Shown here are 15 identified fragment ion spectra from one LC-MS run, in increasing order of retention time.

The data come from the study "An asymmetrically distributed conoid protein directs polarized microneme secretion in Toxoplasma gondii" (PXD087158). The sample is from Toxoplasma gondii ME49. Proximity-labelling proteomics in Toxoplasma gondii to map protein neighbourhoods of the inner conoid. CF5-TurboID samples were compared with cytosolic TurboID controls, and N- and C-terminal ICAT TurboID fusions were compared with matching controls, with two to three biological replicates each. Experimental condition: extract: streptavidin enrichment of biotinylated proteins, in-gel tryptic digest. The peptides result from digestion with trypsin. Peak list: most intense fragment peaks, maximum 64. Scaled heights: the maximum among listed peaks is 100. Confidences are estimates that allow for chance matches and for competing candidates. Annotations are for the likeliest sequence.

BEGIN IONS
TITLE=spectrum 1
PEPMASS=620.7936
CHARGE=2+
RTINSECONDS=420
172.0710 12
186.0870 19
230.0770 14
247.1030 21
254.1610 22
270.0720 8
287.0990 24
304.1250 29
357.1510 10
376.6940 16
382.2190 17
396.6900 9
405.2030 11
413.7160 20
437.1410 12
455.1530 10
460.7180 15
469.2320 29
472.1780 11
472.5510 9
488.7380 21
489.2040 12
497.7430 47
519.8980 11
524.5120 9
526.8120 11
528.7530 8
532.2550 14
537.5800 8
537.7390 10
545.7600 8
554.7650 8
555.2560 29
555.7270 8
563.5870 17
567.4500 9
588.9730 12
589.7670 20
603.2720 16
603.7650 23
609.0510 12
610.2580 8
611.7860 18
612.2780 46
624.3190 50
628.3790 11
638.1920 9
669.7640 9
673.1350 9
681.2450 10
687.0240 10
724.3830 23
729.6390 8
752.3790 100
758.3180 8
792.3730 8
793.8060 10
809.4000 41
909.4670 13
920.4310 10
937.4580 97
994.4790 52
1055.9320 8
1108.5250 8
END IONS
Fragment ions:
y2: 247.1030
y3: 304.1250
y5: 489.2040
b2: 254.1610
b3: 382.2190
b6: 624.3190
b7: 752.3790
b7(2+): 376.6940
b8: 809.4000
b8(2+): 405.2030
b9: 937.4580
b9(2+): 469.2320
b10: 994.4790
b10(2+): 497.7430
b11: 1108.5250
b11(2+): 554.7650
y2-NH3: 230.0770
y3-NH3: 287.0990
y5-NH3: 472.1780
b8-NH3: 792.3730
b8-NH3(2+): 396.6900
b9-NH3: 920.4310
b9-NH3(2+): 460.7180
b10-H2O(2+): 488.7380
b11-H2O(2+): 545.7600
a7: 724.3830
a9: 909.4670
precursor-H2O(2+): 611.7860
precursor-NH3(2+): 612.2780
int(GN): 172.0710
int(QG): 186.0870
int(GQGN): 357.1510
Call: RPQGGQQGQGNN
Certainty: firm, 99%
Not ruled out: none

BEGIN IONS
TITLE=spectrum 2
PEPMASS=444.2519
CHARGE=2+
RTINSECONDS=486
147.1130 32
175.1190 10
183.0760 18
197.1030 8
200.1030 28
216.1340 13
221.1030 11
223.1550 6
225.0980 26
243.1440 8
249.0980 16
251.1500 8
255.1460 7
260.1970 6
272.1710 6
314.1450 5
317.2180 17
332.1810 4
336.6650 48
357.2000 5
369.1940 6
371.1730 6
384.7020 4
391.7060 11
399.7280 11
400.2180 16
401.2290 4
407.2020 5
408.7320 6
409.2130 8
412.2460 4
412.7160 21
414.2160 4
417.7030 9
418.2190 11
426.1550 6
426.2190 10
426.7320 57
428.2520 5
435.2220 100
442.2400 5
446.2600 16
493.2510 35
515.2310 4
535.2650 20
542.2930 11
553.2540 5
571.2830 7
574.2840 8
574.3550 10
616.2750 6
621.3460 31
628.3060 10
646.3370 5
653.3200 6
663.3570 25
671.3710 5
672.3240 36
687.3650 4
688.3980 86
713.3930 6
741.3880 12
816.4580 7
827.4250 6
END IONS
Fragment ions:
y1: 147.1130
y2: 260.1970
y3: 317.2180
y4: 446.2600
y5: 574.3550
y6: 688.3980
y7: 816.4580
y7(2+): 408.7320
b2: 200.1030
b3: 314.1450
b4: 442.2400
b5: 571.2830
b6: 628.3060
b7: 741.3880
y4-H2O: 428.2520
y6-NH3: 671.3710
y7-H2O(2+): 399.7280
y7-NH3(2+): 400.2180
b2-NH3: 183.0760
a7: 713.3930
Call: AQNKEGIK
Certainty: firm, 99%
Not ruled out: none

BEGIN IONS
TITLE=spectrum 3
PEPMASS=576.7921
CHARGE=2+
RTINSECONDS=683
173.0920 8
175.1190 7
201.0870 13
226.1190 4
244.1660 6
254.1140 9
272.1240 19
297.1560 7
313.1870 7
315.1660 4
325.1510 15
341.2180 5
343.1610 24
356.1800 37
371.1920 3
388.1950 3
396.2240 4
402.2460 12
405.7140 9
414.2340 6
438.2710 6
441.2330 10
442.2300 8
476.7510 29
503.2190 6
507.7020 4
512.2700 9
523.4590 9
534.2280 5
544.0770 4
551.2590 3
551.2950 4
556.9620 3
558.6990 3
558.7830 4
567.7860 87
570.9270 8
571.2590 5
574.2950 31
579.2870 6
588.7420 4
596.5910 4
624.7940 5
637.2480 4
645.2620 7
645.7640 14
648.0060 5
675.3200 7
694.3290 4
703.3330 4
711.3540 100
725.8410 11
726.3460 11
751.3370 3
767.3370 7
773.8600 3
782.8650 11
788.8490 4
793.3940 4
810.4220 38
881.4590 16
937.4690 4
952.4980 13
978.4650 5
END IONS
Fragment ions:
y1: 175.1190
y3: 402.2460
y5: 574.2950
y6: 711.3540
y6(2+): 356.1800
y7: 810.4220
y7(2+): 405.7140
y8: 881.4590
y8(2+): 441.2330
y9: 952.4980
y9(2+): 476.7510
y10(2+): 512.2700
b2: 201.0870
b3: 272.1240
b4: 343.1610
b5: 442.2300
b6: 579.2870
b8: 751.3370
b10: 978.4650
y6-NH3: 694.3290
y7-NH3: 793.3940
b3-H2O: 254.1140
b4-H2O: 325.1510
a2: 173.0920
a4: 315.1660
a5: 414.2340
a6: 551.2950
precursor-H2O(2+): 567.7860
int(AAAV): 313.1870
Call: EAAAVHGDNLR
Certainty: firm, 99%
Not ruled out: none

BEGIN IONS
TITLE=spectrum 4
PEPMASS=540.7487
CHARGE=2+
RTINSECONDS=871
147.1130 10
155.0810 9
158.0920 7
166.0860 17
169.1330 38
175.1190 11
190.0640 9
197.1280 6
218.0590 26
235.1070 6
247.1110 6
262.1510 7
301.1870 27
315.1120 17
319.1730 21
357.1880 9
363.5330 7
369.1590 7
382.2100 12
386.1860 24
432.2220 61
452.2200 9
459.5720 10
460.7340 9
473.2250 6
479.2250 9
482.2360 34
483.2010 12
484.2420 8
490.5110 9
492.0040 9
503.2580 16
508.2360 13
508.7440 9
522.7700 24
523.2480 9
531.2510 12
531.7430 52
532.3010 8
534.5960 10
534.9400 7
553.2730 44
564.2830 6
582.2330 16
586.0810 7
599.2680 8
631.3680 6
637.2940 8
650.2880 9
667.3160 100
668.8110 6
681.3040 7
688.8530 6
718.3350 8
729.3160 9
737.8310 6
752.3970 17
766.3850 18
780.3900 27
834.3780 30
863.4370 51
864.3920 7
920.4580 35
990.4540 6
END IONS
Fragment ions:
y1: 175.1190
y2: 262.1510
y3: 319.1730
y4: 482.2360
y5: 553.2730
y6: 667.3160
y7: 766.3850
y8: 863.4370
y8(2+): 432.2220
y9: 920.4580
y9(2+): 460.7340
b2: 218.0590
b3: 315.1120
y1-NH3: 158.0920
y6-NH3: 650.2880
y9-NH3(2+): 452.2200
b6-NH3: 582.2330
a2: 190.0640
precursor-H2O(2+): 531.7430
int(GP): 155.0810
int(PV-CO): 169.1330
int(PV): 197.1280
int(AY): 235.1070
int(PVNA): 382.2100
Call: C(+57.02)GPVNAYGSR
Certainty: firm, 99%
Not ruled out: none

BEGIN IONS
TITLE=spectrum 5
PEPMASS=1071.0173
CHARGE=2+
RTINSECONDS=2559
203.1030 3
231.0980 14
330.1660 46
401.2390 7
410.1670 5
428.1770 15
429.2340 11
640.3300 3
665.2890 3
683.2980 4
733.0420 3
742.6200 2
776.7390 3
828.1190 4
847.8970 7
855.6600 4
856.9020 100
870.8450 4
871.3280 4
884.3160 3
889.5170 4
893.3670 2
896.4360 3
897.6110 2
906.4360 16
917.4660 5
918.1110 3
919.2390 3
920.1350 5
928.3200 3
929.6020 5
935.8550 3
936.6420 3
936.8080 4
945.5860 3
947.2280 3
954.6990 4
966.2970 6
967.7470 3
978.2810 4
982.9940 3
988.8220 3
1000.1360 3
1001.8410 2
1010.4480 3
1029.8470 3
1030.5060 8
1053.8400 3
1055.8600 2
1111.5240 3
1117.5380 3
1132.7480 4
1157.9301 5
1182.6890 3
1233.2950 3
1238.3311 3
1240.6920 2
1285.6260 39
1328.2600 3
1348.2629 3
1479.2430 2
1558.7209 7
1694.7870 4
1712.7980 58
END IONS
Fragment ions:
y10: 1030.5060
y11: 1117.5380
y13: 1285.6260
y16: 1558.7209
y18: 1712.7980
y18(2+): 856.9020
y19(2+): 906.4360
b2: 231.0980
b3: 330.1660
b4: 429.2340
b7: 640.3300
b12: 1111.5240
y18-H2O: 1694.7870
y18-H2O(2+): 847.8970
a2: 203.1030
a4: 401.2390
int(PGGSE): 428.1770
Call: TEVVPGGSEPASPTALEEGDAK
Certainty: good, 90%
Not ruled out: none

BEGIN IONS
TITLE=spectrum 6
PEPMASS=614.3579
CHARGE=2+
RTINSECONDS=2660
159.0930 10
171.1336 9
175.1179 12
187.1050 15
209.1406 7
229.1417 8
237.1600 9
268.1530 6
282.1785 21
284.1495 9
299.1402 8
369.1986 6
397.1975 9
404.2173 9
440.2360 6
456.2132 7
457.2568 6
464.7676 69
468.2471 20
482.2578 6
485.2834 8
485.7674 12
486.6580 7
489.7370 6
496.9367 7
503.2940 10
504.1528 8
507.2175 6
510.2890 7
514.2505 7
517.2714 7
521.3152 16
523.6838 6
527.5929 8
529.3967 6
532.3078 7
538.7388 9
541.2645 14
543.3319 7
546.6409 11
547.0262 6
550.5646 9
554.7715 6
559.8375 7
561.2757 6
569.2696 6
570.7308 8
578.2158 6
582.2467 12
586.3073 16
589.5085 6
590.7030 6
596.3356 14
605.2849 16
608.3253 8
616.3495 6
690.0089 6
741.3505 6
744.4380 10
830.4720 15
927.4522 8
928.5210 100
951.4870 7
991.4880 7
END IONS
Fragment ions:
y1: 175.1179
y3: 404.2173
y4: 503.2940
y6: 744.4380
y8: 928.5210
y8(2+): 464.7676
y9(2+): 521.3152
b2: 187.1050
y4-H2O: 485.2834
b3-H2O: 282.1785
Call: VSLPSQLVQTR
Certainty: firm, 99%
Not ruled out: none

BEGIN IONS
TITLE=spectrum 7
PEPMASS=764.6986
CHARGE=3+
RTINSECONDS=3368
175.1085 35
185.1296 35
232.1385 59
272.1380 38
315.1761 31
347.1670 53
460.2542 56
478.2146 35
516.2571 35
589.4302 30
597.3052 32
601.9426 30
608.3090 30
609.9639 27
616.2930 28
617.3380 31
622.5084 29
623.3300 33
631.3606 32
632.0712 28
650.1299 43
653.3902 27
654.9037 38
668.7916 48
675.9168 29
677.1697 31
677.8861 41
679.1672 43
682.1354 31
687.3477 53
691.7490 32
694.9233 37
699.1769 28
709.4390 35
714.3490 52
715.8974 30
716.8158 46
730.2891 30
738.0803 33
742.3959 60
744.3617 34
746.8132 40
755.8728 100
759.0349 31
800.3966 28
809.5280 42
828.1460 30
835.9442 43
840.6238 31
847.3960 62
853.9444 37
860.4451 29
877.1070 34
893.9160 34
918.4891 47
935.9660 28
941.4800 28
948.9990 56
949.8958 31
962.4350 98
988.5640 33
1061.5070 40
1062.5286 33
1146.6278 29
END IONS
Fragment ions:
y2: 232.1385
y3: 347.1670
y4: 460.2542
y8: 962.4350
y9: 1061.5070
b8: 847.3960
b10(2+): 516.2571
b12(2+): 616.2930
b14-H2O(2+): 714.3490
a2: 175.1085
precursor-NH3(3+): 759.0349
Call: TTDNKSAELAAEVDC(+57.02)NLLDGR
Certainty: good, 90%
Not ruled out: none

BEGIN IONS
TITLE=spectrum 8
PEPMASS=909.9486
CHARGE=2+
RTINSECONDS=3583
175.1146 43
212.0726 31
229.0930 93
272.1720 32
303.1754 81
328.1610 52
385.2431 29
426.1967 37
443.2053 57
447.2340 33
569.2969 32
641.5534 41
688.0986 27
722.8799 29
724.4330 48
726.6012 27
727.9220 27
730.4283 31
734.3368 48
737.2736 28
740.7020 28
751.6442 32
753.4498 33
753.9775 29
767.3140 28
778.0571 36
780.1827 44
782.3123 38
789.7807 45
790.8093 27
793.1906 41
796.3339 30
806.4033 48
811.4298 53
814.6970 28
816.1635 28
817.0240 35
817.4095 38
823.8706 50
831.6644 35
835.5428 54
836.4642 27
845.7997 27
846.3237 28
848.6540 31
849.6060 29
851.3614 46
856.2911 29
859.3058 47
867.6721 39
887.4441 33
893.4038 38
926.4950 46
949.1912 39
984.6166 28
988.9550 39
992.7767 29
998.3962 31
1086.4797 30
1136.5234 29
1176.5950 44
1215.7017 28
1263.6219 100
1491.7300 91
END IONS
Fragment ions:
y2: 272.1720
y6: 724.4330
y8: 926.4950
y10: 1176.5950
y11: 1263.6219
y13: 1491.7300
b2: 229.0930
b3: 328.1610
b8: 893.4038
Call: NNVDISSYDSPLEIPR
Certainty: good, 90%
Not ruled out: none

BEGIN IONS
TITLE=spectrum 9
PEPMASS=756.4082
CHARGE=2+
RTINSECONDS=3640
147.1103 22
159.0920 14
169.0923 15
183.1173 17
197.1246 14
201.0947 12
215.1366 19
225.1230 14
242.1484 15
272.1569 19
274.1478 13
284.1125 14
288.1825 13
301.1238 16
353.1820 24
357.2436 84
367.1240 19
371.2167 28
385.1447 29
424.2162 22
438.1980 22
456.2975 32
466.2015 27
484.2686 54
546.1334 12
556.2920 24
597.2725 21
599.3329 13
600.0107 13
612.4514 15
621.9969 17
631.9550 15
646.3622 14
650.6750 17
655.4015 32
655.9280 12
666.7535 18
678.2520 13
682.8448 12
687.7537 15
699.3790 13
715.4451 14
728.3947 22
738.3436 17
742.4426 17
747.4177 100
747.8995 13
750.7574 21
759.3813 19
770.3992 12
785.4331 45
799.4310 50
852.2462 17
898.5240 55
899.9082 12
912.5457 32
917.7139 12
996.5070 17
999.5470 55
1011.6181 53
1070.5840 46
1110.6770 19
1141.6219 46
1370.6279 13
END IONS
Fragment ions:
y6: 728.3947
y7: 799.4310
y9: 999.5470
y10: 1070.5840
y11: 1141.6219
b2-H2O: 225.1230
b3-H2O: 353.1820
b4-H2O: 424.2162
a2: 215.1366
precursor-NH3(2+): 747.8995
Call: ELQAASLAEDLPVR
Certainty: good, 90%
Not ruled out: none

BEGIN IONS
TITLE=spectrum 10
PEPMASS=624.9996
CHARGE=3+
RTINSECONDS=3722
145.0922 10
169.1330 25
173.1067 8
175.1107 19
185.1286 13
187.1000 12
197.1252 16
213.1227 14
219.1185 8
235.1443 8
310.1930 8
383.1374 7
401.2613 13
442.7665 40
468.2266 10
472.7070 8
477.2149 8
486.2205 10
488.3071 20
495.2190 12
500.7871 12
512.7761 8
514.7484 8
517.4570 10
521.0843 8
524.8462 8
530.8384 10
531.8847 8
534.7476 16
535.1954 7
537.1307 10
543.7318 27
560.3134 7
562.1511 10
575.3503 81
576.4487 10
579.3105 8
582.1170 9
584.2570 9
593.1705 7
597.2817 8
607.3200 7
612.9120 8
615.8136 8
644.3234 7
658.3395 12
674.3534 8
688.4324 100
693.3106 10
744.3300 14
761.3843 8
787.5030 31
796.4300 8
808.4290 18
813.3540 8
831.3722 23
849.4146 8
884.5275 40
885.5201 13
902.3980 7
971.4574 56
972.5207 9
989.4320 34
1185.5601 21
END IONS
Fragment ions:
y5: 575.3503
y6: 688.4324
y7: 787.5030
b7: 744.3300
b9: 902.3980
b10: 989.4320
b10(2+): 495.2190
b12: 1185.5601
b8-H2O: 813.3540
Call: TAGEHTFSASPVLSSLLR
Certainty: good, 90%
Not ruled out: none

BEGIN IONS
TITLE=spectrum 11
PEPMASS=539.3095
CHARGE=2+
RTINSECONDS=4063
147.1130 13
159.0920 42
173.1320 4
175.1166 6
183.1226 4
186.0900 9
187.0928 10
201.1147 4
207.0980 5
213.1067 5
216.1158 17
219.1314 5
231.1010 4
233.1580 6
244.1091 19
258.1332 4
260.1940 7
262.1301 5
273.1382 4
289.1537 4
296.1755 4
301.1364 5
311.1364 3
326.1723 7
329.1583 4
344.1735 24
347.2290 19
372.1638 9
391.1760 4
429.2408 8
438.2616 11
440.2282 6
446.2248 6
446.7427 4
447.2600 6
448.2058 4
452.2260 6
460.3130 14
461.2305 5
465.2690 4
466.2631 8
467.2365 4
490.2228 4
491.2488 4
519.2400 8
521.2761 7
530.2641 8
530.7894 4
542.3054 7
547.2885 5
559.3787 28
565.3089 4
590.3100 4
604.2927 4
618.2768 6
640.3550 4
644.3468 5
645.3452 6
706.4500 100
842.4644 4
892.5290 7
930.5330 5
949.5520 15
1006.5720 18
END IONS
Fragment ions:
y1: 147.1130
y2: 260.1940
y3: 347.2290
y4: 460.3130
y5: 559.3787
y6: 706.4500
y7: 892.5290
y8: 949.5520
y9: 1006.5720
b3: 186.0900
b4: 372.1638
b5: 519.2400
a4: 344.1735
precursor-NH3(2+): 530.7894
int(GW): 244.1091
int(GWF): 391.1760
int(FVIS): 447.2600
immonium W: 159.0920
Call: AGGWFVISIK
Certainty: firm, 99%
Not ruled out: none

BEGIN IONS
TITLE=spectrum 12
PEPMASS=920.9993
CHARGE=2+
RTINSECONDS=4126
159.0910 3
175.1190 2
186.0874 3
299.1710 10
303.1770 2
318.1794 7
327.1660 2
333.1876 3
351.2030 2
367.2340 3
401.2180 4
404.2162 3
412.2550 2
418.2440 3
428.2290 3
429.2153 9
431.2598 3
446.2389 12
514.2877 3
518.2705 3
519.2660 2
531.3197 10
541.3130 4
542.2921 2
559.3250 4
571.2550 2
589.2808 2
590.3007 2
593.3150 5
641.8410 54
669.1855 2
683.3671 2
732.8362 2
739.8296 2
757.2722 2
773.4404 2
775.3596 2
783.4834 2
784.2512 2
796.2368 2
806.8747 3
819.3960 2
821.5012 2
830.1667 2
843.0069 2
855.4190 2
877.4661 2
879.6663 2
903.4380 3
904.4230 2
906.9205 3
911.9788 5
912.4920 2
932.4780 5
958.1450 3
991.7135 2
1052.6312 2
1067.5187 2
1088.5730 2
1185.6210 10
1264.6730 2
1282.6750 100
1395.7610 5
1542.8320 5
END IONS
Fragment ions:
y1: 175.1190
y2: 303.1770
y8: 819.3960
y9: 932.4780
y11: 1088.5730
y12: 1185.6210
y12(2+): 593.3150
y13: 1282.6750
y13(2+): 641.8410
y14: 1395.7610
y15: 1542.8320
b2: 186.0874
b3: 299.1710
b4: 446.2389
b5: 559.3250
y13-H2O: 1264.6730
b4-H2O: 428.2290
b4-NH3: 429.2153
b5-H2O: 541.3130
b5-NH3: 542.2921
a4: 418.2440
precursor-NH3(2+): 912.4920
int(GLF): 318.1794
int(PPGV): 351.2030
int(PGVL): 367.2340
Call: QGLFLPPGVLGTAASEQR
Certainty: firm, 99%
Not ruled out: none

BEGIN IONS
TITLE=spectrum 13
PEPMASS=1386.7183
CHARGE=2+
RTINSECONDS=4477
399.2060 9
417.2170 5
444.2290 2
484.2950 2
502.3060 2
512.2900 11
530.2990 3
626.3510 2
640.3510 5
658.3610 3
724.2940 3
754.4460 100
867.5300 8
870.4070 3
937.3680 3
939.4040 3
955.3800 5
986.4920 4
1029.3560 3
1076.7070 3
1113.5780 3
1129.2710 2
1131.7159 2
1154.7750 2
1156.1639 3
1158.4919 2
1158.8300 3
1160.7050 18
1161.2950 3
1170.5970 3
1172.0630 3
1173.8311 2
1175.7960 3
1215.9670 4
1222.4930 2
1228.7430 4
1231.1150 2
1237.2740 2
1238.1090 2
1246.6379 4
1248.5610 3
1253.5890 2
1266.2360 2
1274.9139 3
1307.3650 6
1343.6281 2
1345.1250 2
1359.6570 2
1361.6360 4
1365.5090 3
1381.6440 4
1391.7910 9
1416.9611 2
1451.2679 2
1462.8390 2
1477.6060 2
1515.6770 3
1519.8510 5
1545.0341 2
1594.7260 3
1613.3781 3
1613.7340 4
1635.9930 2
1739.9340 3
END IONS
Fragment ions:
y7: 754.4460
y8: 867.5300
y11: 1160.7050
y14: 1391.7910
y15: 1462.8390
y16: 1519.8510
y18: 1739.9340
b4: 417.2170
b5: 530.2990
b6: 658.3610
b11: 1253.5890
b13: 1381.6440
b4-H2O: 399.2060
b5-H2O: 512.2900
b6-H2O: 640.3510
b16-H2O: 1594.7260
a5: 502.3060
Call: AMLTIQPDYGYGASGSPPVIPPNSVLK
Certainty: good, 90%
Not ruled out: none

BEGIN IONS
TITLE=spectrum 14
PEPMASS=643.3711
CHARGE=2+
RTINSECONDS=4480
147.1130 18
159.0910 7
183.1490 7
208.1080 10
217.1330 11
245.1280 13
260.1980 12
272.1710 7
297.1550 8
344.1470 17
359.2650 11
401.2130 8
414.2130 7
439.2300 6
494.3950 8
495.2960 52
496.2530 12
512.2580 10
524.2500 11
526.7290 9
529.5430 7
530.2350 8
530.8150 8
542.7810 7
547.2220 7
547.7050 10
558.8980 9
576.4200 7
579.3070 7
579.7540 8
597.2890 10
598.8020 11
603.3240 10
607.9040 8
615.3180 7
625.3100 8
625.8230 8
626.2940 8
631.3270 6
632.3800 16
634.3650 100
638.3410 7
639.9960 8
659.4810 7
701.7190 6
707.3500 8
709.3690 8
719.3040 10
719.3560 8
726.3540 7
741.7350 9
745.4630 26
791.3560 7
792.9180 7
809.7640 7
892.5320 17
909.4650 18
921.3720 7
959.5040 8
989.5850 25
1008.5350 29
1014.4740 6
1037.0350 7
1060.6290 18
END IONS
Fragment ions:
y1: 147.1130
y2: 260.1980
y3: 359.2650
y5: 632.3800
y6: 745.4630
y7: 892.5320
y8: 989.5850
y8(2+): 495.2960
y9: 1060.6290
y9(2+): 530.8150
b3: 297.1550
b2-H2O: 208.1080
b5-NH3: 524.2500
b8-H2O: 909.4650
b9-H2O: 1008.5350
precursor-H2O(2+): 634.3650
int(PF-CO): 217.1330
int(PF): 245.1280
int(PFLC(+57.02)L): 631.3270
Call: QPAPFLC(+57.02)LVLK
Certainty: firm, 99%
Not ruled out: none

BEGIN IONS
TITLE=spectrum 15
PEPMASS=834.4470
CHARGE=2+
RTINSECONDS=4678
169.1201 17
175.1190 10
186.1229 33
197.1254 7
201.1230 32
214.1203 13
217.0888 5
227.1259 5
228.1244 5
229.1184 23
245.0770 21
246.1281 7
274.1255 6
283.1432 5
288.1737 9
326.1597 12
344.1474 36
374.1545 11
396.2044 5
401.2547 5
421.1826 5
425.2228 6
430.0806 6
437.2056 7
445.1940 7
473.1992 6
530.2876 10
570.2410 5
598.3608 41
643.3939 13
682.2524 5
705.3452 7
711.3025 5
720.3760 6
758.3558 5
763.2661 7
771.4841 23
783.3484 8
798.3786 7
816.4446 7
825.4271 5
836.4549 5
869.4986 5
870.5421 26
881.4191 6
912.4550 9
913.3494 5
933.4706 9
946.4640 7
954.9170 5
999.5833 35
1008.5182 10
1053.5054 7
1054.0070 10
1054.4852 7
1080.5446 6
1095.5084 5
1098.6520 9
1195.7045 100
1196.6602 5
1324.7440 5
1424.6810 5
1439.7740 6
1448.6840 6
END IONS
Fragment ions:
y1: 175.1190
y7: 870.5421
y8: 999.5833
y9: 1098.6520
y10: 1195.7045
y10(2+): 598.3608
y11: 1324.7440
y12: 1439.7740
b2: 229.1184
b3: 344.1474
b5: 570.2410
a2: 201.1230
int(DE): 245.0770
Call: DLDEPVEVQIELLR
Certainty: firm, 99%
Not ruled out: none